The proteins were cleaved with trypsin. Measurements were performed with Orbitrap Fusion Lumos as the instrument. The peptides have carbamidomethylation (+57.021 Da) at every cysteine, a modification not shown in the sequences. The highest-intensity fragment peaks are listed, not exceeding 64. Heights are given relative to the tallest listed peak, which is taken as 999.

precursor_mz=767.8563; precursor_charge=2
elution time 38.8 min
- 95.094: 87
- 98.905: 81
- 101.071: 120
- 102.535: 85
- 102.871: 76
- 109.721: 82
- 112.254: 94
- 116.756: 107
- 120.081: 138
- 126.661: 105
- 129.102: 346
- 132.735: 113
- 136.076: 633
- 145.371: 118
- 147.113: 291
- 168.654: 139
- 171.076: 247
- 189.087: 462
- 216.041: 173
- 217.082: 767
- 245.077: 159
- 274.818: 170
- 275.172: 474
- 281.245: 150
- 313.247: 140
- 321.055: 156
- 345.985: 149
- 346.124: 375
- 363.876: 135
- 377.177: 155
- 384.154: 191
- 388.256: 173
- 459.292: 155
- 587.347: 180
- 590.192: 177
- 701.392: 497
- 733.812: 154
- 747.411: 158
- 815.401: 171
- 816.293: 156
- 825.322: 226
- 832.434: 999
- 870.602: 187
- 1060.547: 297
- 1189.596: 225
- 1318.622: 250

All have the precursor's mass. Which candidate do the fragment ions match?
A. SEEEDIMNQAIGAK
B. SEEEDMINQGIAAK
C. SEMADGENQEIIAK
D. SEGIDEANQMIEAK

A (SEEEDIMNQAIGAK). The counts of b and y ions that match are 13 for A, 10 for B, 3 for C and 3 for D.

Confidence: 0.99
Ion assignments: 101.071 (Imm-Q) | 129.102 (y1-H2O) | 147.113 (y1) | 189.087 (a2) | 217.082 (b2) | 245.077 (internal-ED) | 275.172 (y3) | 346.124 (b3) | 388.256 (y4) | 459.292 (y5) | 587.347 (y6) | 590.192 (b5) | 701.392 (y7) | 815.401 (y8-NH3) | 832.434 (y8) | 1060.547 (y10) | 1189.596 (y11) | 1318.622 (y12)